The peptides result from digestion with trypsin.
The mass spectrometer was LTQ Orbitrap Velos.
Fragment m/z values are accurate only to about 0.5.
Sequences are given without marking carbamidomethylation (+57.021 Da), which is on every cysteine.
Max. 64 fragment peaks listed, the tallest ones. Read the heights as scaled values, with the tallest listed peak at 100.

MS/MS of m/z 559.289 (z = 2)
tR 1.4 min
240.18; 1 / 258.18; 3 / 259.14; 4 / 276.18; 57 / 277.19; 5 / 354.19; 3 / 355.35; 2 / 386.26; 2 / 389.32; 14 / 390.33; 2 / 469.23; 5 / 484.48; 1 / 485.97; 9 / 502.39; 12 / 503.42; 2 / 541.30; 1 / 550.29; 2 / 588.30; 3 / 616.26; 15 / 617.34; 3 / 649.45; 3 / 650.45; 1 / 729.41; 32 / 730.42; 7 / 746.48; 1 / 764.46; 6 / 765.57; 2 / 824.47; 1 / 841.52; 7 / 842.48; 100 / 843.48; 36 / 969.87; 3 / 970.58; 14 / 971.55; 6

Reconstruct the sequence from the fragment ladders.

From precursor m/z 559.289 and charge 2+, the neutral mass comes to 1116.563 Da.

The y series is read from the C-terminus and starts from water plus a proton (19.018):
y2 276.18: +257.16 = a gap consistent with A + W, or C(+57.02) + P, or E + K/Q, or R + T
y3 389.32: +113.14 = L/I
y4 502.39: +113.07 = L/I
y5 649.45: +147.06 = F
y6 764.46: +115.01 = D
Last y ion to MH+: 353.11 = a gap (residues unknown)

b series | from N-terminus | start H+ (1.007):
b? 354.19: +353.18 = a gap (residues unknown)
b? 469.23: +115.04 = D
b? 616.26: +147.03 = F
b? 729.41: +113.15 = L/I
b? 842.48: +113.07 = L/I
b? 970.58: +128.10 = K/Q
Last b ion to whole peptide (MH+, less water): 128.98 = E

Partial sequence: [353.18 Da]DFLL(K/Q)E. Leu and Ile weigh the same, so both are written L.

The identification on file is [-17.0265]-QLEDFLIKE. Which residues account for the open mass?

[-17.0265]-QLE accounts for the 353.18 gap (calc. 353.159).
Calculated mass 1116.570 Da; observed 1116.563 Da.

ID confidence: 99%
Interpreted peaks: y(2) +KE 276.18, y(3) +I 389.32, y(4) +L 502.39, y(5) +F 649.45, y(6) +D 764.46, b(3) +[-17.0265]-QLE 354.19, b(4) +D 469.23, b(5) +F 616.26, b(6) +L 729.41, b(7) +I 842.48, b(8) +K 970.58, b(8)²⁺ 485.97, y(2)-H2O 258.18, y(2)-NH3 259.14, y(6)-H2O 746.48, b(7)-H2O 824.47, a(5) 588.30, y(3) isotope 390.33, y(4) isotope 503.42, b(5) isotope 617.34, y(5) isotope 650.45, b(6) isotope 730.42, y(6) isotope 765.57, b(7) isotope 843.48, b(8) isotope 971.55